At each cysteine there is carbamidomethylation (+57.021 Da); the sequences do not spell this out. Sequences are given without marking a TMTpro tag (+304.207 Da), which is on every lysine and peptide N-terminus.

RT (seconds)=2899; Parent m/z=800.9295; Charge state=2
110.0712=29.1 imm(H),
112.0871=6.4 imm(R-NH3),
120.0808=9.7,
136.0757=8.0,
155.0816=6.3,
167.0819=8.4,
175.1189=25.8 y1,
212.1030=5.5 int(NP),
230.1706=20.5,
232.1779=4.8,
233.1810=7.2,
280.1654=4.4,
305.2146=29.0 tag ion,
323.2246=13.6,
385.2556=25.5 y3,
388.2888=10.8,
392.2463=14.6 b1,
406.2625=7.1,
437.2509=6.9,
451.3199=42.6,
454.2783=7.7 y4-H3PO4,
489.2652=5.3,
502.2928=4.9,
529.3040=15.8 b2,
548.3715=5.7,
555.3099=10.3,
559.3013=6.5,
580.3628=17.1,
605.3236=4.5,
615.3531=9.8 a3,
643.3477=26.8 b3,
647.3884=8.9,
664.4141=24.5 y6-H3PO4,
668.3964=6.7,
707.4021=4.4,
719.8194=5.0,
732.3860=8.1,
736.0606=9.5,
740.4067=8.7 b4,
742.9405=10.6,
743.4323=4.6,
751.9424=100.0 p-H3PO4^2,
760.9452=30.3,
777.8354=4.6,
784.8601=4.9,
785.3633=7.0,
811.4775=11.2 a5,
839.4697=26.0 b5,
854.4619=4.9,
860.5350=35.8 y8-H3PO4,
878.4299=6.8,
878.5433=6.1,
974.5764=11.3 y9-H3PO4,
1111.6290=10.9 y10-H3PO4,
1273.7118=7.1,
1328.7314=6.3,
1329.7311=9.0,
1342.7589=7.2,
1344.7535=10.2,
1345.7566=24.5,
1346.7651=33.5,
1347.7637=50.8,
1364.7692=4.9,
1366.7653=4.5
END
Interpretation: SHNPVPLS(+79.97)PLR
ID confidence: confident, 99%
Monoisotopic mass: 1599.8459 Da
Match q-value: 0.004
Species: Homo sapiens
Observed mass: 1599.844 Da
Order taken from the database: P6-S8, P9-L10

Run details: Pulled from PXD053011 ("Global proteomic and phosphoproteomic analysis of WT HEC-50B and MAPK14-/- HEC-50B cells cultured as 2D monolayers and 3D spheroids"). Source organism: Homo sapiens. Experimental condition: strain: HEC-50B; material: cells; time: 12 days culture; extract: phosphopeptides (Fe-NTA enrichment); mixed conditions: wild type and MAPK14 knockout, 2D monolayer and 3D spheroid; fraction: 2. Peptides were produced with trypsin as the protease. The mass spectrometer used was Orbitrap Exploris 480, with HCD as the fragmentation method.